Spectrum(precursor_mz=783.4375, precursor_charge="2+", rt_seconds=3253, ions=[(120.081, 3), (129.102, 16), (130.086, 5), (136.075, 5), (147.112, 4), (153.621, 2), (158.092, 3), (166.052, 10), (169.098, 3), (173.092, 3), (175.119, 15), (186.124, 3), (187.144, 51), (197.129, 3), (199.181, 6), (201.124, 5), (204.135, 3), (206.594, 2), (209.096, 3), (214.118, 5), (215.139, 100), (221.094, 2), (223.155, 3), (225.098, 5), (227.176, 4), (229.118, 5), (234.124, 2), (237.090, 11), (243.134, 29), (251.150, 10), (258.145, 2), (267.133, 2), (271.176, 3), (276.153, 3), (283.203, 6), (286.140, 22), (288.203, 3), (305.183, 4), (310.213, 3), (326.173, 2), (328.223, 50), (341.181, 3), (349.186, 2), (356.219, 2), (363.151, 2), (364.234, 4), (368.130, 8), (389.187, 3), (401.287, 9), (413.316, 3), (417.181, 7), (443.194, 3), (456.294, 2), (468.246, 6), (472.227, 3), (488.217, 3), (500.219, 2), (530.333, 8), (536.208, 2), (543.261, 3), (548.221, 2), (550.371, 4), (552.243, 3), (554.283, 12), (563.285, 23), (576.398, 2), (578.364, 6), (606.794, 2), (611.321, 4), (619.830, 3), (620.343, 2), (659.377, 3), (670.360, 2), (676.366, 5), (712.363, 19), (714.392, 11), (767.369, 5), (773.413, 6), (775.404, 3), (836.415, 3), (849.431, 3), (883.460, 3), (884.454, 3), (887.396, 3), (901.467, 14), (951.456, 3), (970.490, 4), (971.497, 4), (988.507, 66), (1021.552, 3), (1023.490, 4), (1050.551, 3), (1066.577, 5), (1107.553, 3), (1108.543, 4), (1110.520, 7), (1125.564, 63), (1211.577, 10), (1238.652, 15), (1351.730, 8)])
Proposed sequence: TLIIHSQNEEIIR
Reliability: secure, 99%
Monoisotopic mass: 1564.8573 Da
Observed mass: 1564.860 Da
Termini: one end was not made by the enzyme
Order not fixed by the main ion series: T1-L2
Ions assigned: 158.092 y_1-17, 175.119 y_1, 187.144 a_2, 197.129 b_2-18, 199.181 int(LI-28), 215.139 b_2, 223.155 int(IH-28), 225.098 int(HS), 227.176 int(LI), 243.134 int(EI), 251.150 int(IH), 271.176 y_2-17, 288.203 y_2, 310.213 b_3-18, 328.223 b_3, 356.219 int(EII), 364.234 int(IIH), 401.287 y_3, 530.333 y_4, 550.371 a_5, 554.283 y_9-18^2, 563.285 y_9^2, 578.364 b_5, 611.321 y_10-17^2, 619.830 y_10^2, 659.377 y_5, 676.366 y_11^2, 773.413 y_6, 883.460 y_7-18, 884.454 y_7-17, 901.467 y_7, 970.490 y_8-18, 971.497 y_8-18 M+1, 988.507 y_8, 1107.553 y_9-18, 1108.543 y_9-17, 1125.564 y_9, 1238.652 y_10, 1351.730 y_11

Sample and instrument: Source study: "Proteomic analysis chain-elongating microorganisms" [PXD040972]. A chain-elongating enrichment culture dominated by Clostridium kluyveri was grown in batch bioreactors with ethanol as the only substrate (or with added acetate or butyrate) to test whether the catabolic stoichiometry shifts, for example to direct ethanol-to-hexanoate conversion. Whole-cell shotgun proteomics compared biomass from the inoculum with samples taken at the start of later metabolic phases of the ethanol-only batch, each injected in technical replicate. Recorded for this sample: organism: Clostridium kluyveri-dominated enrichment culture; material: cell pellet; medium: mineral medium. The proteins were cleaved with trypsin. Instrument = Q Exactive; fragmentation = HCD.